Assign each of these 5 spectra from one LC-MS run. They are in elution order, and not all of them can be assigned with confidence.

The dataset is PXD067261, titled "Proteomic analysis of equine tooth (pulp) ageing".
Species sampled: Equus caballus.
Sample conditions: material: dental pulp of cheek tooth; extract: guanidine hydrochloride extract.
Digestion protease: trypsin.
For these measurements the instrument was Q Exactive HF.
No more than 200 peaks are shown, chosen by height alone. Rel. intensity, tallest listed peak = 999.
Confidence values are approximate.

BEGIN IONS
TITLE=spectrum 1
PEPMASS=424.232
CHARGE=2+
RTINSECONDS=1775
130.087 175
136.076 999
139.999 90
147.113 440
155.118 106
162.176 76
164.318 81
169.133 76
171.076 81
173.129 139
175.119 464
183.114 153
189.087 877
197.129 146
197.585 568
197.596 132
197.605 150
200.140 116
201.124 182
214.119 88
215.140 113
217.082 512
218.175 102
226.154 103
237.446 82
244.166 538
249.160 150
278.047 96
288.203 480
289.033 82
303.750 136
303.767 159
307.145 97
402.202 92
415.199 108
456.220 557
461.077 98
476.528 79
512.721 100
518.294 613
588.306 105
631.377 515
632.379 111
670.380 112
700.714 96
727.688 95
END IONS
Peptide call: SEITELR
Confidence: more likely than not
What each peak is: 175.119 [y1], 189.087 [a2], 217.082 [b2], 288.203 [y2], 518.294 [y4], 631.377 [y5], 632.379 [y5 M+1]

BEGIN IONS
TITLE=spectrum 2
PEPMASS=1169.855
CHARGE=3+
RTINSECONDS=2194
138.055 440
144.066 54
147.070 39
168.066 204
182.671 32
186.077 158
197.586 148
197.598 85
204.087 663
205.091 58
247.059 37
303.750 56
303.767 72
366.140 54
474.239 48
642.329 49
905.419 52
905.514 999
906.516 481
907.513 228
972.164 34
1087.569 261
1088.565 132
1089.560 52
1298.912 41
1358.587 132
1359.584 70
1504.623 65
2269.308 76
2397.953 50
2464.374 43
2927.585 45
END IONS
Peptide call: none found

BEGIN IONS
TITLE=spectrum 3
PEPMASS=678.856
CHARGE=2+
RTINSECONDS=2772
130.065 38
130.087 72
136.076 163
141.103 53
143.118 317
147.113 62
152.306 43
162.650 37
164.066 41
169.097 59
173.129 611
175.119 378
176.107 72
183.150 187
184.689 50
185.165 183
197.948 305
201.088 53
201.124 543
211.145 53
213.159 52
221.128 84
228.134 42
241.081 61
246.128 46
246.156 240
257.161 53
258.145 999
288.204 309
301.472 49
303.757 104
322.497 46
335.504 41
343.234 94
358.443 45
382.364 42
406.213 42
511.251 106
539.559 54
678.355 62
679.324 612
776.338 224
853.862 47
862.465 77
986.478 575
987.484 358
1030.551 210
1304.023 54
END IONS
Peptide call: SLGIPLGQDAEEK
Confidence: more likely than not
What each peak is: 130.087 [y1-17], 147.113 [y1], 173.129 [a2], 183.150 [internal IP-28], 201.088 [internal AE], 201.124 [b2], 211.145 [internal IP], 258.145 [b3], 511.251 [internal PLGQD], 776.338 [y7], 986.478 [y9], 987.484 [y9 M+1]

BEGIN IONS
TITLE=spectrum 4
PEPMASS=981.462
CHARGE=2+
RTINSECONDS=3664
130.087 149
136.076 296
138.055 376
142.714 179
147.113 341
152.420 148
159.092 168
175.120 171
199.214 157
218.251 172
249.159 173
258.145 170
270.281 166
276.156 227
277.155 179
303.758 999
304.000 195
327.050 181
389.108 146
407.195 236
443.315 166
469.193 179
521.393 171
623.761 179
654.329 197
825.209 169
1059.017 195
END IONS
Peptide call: unassigned

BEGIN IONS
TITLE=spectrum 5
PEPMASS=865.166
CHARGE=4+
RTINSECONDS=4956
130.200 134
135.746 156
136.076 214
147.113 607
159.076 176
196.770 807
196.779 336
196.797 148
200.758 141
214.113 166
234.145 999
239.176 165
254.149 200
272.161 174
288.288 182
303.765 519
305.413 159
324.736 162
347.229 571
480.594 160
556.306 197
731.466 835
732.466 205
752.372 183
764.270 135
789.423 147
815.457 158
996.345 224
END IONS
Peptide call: not identified